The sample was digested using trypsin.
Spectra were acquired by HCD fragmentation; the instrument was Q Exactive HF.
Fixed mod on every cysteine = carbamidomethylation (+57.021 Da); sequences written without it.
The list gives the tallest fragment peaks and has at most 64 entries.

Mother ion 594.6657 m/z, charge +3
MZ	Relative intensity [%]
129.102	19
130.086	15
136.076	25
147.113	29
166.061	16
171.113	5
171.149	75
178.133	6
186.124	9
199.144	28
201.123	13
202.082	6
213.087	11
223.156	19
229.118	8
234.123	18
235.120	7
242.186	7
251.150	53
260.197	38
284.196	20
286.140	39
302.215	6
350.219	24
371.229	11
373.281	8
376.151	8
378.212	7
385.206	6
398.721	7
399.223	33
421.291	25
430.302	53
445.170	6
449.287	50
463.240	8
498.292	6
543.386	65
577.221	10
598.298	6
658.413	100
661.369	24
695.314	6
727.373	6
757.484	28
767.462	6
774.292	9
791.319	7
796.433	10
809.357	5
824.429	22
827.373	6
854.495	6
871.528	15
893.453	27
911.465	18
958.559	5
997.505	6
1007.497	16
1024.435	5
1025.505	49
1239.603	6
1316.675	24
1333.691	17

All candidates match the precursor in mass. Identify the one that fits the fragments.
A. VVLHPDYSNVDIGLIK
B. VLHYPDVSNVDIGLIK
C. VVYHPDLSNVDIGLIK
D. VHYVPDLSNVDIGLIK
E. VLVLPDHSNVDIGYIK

Which one? A, VVLHPDYSNVDIGLIK.

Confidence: almost certain, 99%
Fragment matches: 129.102 is y_1-H2O; 130.086 is y_1-NH3; 136.076 is immonium Y; 147.113 is y_1; 171.113 is internal-IG; 171.149 is a_2; 199.144 is b_2; 201.123 is internal-DI-CO; 202.082 is internal-SN; 213.087 is internal-PD; 223.156 is internal-LH-CO; 229.118 is internal-DI; 235.120 is internal-HP; 242.186 is y_2-H2O; 251.150 is internal-LH; 260.197 is y_2; 284.196 is internal-IGL; 286.140 is internal-DIG; 350.219 is internal-VLH; 373.281 is y_3; 376.151 is internal-PDY; 385.206 is internal-VDIG; 399.223 is internal-DIGL; 421.291 is a_4; 430.302 is y_4; 449.287 is b_4; 543.386 is y_5; 577.221 is internal-PDYSN; 658.413 is y_6; 661.369 is b_6; 727.373 is y_13-NH3^2+; 757.484 is y_7; 796.433 is a_7; 824.429 is b_7; 854.495 is y_8-NH3; 871.528 is y_8; 893.453 is b_8-H2O; 911.465 is b_8; 958.559 is y_9; 997.505 is a_9; 1007.497 is b_9-H2O; 1025.505 is b_9; 1239.603 is b_11; 1316.675 is y_12-NH3; 1333.691 is y_12